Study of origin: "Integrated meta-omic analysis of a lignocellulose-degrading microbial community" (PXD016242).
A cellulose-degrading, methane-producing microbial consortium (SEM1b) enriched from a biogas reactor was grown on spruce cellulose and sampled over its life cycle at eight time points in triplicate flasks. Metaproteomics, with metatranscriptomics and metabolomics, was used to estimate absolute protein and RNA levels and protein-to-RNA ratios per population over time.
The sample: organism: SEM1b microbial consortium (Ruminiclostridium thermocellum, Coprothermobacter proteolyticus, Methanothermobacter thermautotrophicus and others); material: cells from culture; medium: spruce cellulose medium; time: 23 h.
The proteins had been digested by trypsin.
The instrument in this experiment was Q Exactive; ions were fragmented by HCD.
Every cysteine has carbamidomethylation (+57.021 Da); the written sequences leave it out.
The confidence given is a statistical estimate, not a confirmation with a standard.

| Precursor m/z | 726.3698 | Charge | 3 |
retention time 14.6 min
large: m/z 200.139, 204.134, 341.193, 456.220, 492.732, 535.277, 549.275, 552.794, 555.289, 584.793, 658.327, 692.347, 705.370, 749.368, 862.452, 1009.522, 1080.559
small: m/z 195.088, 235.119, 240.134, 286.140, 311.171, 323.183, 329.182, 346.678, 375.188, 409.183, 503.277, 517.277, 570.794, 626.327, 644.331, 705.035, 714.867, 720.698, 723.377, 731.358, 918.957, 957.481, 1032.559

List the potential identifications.
  AKEKEHM[Oxidation]NLAFIGHVDHGK (confidence 0.99)

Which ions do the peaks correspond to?
int. GH (195.088) | b2 (200.139) | y2 (204.134) | b3-18 (311.171) | y3-18 (323.183) | b3 (329.182) | y3 (341.193) | y6^2 (346.678) | y7^2 (375.188) | int. GHVD (409.183) | y4 (456.220) | b8^2 (492.732) | b9^2 (549.275) | y5 (555.289) | b10^2 (584.793) | b11^2 (658.327) | y6 (692.347) | precursor-64^3 (705.035) | b6-18 (705.370) | b12^2 (714.867) | precursor-17^3 (720.698) | b6 (723.377) | y7-18 (731.358) | y7 (749.368) | y8 (862.452) | b16^2 (918.957) | y9 (1009.522) | y10 (1080.559)

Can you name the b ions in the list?
b2, b3, b6, b8, b9, b10, b11, b12 and b16.

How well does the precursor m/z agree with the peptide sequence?
The m/z calculates to 726.3689, so the error is +1.3 ppm.

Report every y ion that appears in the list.
y2, y3, y4, y5, y6, y7, y8, y9 and y10.